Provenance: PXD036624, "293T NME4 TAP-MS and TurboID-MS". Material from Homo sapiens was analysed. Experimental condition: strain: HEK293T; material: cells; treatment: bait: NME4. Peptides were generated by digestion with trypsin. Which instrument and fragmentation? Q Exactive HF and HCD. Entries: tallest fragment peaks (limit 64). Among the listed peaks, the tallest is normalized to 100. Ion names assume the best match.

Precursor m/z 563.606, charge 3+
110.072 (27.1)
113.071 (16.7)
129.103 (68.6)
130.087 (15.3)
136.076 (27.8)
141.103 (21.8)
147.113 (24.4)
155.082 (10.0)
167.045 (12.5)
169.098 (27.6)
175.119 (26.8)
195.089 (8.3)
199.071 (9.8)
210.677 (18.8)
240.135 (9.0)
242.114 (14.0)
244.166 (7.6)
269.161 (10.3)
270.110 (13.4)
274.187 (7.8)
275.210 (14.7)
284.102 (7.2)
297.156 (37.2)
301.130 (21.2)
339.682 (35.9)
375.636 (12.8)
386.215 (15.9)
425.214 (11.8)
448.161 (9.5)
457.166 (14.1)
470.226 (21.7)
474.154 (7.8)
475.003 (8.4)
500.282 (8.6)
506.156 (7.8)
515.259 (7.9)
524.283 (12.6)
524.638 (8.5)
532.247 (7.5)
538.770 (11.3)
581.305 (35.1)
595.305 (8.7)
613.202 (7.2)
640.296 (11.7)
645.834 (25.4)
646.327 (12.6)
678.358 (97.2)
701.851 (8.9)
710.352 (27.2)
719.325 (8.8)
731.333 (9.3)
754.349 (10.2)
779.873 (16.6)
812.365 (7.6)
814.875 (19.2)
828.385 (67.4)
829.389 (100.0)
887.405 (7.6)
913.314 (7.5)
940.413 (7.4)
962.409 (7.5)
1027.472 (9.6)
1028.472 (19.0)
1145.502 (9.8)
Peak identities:
| m/z | ion |
|---|---|
| 147.113 | y1 |
| 275.210 | y2 |
| 538.770 | y8++ |
| 595.305 | y9++ |
| 645.834 | y10++ |
| 710.352 | y11++ |
| 270.110 | b2 |
| 1027.472 | b8 |
| 129.103 | y1-H2O |
| 130.087 | y1-NH3 |
| 701.851 | y11-NH3++ |
| 113.071 | a1 |
| 242.114 | a2 |
Assignment: (+26)-NEETLREEEEEKK (0.80); something else (0.20)